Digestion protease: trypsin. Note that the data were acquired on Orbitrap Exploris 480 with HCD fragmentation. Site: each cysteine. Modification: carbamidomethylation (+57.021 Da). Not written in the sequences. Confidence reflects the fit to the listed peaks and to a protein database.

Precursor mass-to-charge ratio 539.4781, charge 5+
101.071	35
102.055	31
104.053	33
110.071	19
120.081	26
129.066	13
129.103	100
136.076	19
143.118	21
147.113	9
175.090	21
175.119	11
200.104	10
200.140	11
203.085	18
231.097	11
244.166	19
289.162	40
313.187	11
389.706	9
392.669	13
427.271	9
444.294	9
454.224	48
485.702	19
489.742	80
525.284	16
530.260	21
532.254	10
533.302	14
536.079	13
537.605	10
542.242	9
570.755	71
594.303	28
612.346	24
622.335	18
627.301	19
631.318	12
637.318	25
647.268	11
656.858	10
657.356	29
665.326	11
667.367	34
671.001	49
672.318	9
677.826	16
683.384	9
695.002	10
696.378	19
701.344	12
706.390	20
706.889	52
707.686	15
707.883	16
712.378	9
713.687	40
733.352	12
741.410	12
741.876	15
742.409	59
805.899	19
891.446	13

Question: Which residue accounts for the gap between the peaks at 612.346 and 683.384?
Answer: Delta = 71.038; match: alanine (A) (residue mass 71.037).

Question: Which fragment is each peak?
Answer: 175.119 = y1 +R | 289.162 = y2 +N | 532.254 = y4 +QD | 647.268 = y5 +D | 392.669 = y6^2 +H | 485.702 = y8^2 +GE | 542.242 = y9^2 +L | 570.755 = y10^2 +G | 627.301 = y11^2 +L | 677.826 = y12^2 +T | 805.899 = y14^2 +KQ | 537.605 = y14^3 | 594.303 = y16^3 +AV | 637.318 = y17^3 +E | 671.001 = y18^3 +T | 713.687 = y20^3 +GA | 427.271 = b5 | 612.346 = b7 +QG | 683.384 = b8 +A | 712.378 = b15-17^2 | 536.079 = prec-17^5 | 200.104 = int(GAA) | 101.071 = imm(Q) | 102.055 = imm(E) | 110.071 = imm(H)

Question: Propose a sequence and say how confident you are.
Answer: VKGAAQGATEAVKQTLGLGEHDQDNR
Est. probability: 99%

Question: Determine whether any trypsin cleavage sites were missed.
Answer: 2 altogether: after K2 and K13.

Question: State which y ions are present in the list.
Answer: y1, y2, y4, y5, y6, y8, y9, y10, y11, y12, y14, y16, y17, y18 and y20.

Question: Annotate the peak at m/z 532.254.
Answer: The peak at m/z 532.254 is y4: the last 4 residues (QDNR), charge 1+.

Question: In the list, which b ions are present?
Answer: b5, b7 and b8.